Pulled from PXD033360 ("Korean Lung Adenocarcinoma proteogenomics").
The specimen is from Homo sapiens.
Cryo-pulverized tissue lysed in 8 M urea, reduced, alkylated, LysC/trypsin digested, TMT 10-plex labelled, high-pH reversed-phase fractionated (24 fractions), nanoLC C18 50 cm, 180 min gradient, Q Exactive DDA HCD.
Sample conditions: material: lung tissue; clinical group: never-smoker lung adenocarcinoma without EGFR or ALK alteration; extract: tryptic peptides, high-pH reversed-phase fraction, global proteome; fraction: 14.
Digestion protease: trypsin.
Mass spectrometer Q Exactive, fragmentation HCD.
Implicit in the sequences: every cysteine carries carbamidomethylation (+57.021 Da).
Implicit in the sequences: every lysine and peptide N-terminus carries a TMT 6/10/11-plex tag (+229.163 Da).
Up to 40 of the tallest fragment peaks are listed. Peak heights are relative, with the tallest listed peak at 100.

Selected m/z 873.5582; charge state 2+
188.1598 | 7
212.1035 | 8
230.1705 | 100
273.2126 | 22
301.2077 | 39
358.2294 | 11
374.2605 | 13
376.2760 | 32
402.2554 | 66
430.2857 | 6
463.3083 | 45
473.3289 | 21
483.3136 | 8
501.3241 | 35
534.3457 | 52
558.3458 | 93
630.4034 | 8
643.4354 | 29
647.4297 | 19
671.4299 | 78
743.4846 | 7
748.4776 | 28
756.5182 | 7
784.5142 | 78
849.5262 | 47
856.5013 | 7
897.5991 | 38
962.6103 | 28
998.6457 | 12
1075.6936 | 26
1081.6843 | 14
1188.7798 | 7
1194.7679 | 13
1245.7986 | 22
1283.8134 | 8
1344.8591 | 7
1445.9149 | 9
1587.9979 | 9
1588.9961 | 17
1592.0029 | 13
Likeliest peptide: ATVGILITTIASK
Conf.: 0.99
Modifications: only the fixed ones
Mass error: -2.8 ppm
Bonds covered: 12 of 12
Precursor neutral mass: 1745.102 Da
Order not shown by the fragments: none
Labelled peaks: y1 = 376.2760 | y2 = 463.3083 | y3 = 534.3457 | y4 = 647.4297 | y5 = 748.4776 | y6 = 849.5262 | y7 = 962.6103 | y8 = 1075.6936 | y9 = 1188.7798 | y10 = 1245.7986 | y11 = 1344.8591 | y12 = 1445.9149 | b1 = 301.2077 | b2 = 402.2554 | b3 = 501.3241 | b4 = 558.3458 | b5 = 671.4299 | b6 = 784.5142 | b7 = 897.5991 | b8 = 998.6457 | b11 = 1283.8134 | y4-NH3 = 630.4034 | b3-H2O = 483.3136 | b9-H2O = 1081.6843 | b10-H2O = 1194.7679 | a1 = 273.2126 | a2 = 374.2605 | a3 = 473.3289 | a5 = 643.4354 | a6 = 756.5182 | intact tag = 230.1705